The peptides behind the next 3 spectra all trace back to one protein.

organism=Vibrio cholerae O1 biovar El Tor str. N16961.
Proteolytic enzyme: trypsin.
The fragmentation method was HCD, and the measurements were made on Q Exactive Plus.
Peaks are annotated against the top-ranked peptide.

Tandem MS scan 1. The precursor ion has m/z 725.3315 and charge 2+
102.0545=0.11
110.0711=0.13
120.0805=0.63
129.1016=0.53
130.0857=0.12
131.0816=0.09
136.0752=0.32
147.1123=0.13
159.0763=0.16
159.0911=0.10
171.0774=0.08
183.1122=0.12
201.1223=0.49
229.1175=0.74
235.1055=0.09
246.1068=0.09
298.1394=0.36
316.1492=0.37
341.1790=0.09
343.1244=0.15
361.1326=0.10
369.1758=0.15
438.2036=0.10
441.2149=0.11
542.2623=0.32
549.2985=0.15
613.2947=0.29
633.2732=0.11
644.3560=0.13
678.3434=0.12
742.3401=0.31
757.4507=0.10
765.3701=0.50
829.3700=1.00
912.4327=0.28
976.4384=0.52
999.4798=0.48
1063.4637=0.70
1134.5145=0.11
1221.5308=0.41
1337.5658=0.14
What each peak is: y1 +K = 147.11, y3 +M[Oxidation]F = 441.21, y4 +T = 542.26, y5 +A = 613.29, y6 +E = 742.34, y7 +S = 829.37, y8 +F = 976.44, y9 +S = 1063.46, y10 +A = 1134.51, y11 +S = 1221.53, b2 +ID = 229.12, b3 +S = 316.15, y1-H2O = 129.10, y1-NH3 = 130.09, y5-CH4SO = 549.30, y6-CH4SO = 678.34, y7-CH4SO = 765.37, y9-CH4SO = 999.48, b3-H2O = 298.14, b4-H2O = 369.18, a2 = 201.12, SA-CO internal = 131.08, SA internal = 159.08, SF internal = 235.11, SAS internal = 246.11, DSAS internal = 361.13, imm(E) = 102.05, imm(F) = 120.08
Interpretation: IDSASFSEATM[Oxidation]FK (prob. 99%)

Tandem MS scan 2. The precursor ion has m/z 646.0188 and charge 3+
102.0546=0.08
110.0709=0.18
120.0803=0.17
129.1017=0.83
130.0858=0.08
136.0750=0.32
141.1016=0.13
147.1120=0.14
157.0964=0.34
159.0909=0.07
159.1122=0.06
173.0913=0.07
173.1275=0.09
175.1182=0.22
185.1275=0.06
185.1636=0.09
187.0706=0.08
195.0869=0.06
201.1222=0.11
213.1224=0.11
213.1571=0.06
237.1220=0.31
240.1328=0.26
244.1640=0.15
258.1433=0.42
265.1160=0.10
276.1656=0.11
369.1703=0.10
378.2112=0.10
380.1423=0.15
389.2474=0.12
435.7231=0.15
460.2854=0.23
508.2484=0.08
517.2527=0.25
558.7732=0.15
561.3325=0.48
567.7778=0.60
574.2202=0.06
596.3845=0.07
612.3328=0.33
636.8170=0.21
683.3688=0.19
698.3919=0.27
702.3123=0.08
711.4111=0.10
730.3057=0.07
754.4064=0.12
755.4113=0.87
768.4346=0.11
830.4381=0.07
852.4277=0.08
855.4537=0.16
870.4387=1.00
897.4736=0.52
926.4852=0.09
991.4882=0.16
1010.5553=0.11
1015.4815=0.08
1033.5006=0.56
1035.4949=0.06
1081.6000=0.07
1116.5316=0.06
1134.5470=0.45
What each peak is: y1 +K = 147.11, y2 +P = 244.16, y5²⁺ +AAE = 258.14, y6 +P = 612.33, y7 +A = 683.37, y8 +A = 754.41, y9 +T = 855.45, y10 +A = 926.49, b5 = 596.38, b6 +D = 711.41, b7 +G = 768.43, b8 +E = 897.47, b9 +L = 1010.56, b10 +A = 1081.60, y1-H2O = 129.10, y1-NH3 = 130.09, AAP internal = 240.13, imm(E) = 102.05
Interpretation: RLLNVDGELATAAPAAEPK (prob. 99%)

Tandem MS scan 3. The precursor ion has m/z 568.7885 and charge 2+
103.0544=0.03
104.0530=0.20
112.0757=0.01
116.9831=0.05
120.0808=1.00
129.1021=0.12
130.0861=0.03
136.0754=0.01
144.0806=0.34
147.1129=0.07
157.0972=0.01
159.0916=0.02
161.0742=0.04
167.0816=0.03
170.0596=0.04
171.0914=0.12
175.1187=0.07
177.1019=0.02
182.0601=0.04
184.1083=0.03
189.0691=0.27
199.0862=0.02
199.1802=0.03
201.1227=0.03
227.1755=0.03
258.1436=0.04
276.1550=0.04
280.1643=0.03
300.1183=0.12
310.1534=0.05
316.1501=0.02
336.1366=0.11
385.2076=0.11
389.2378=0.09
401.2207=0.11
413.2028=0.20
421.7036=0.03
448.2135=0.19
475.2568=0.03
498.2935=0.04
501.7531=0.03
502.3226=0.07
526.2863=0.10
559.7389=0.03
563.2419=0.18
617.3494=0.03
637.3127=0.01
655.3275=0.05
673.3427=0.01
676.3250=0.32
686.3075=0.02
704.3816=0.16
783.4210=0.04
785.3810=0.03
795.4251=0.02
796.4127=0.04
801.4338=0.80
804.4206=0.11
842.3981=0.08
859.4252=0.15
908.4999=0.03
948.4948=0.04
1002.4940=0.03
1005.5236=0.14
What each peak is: y1 +K = 147.11, y2 +E = 276.16, y3 +I = 389.24, y4 +I = 502.32, y5 +D = 617.35, y6 +S = 704.38, y7 +P = 801.43, y7²⁺ = 401.22, y8 +F = 948.49, y9 +G = 1005.52, b2 +MG = 189.07, b3 +F = 336.14, y1-H2O = 129.10, y1-NH3 = 130.09, y2-H2O = 258.14, y7-H2O = 783.42, a2 = 161.07, II-CO internal = 199.18, II internal = 227.18, PSD internal = 300.12, SDI internal = 316.15, PSDI internal = 413.20, PSDII internal = 526.29, PSDIIE internal = 655.33, imm(M) = 104.05, imm(F) = 120.08
Interpretation: MGFPSDIIEK (prob. 99%)

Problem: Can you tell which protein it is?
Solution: Negative modulator of initiation of replication (seqA, Q9KQA4).

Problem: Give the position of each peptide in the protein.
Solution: RLLNVDGELATAAPAAEPK (31-49), IDSASFSEATMFK (98-110), MGFPSDIIEK (163-172).

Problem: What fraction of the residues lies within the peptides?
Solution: The peptides cover 42 of the 177 residues, i.e. 24%.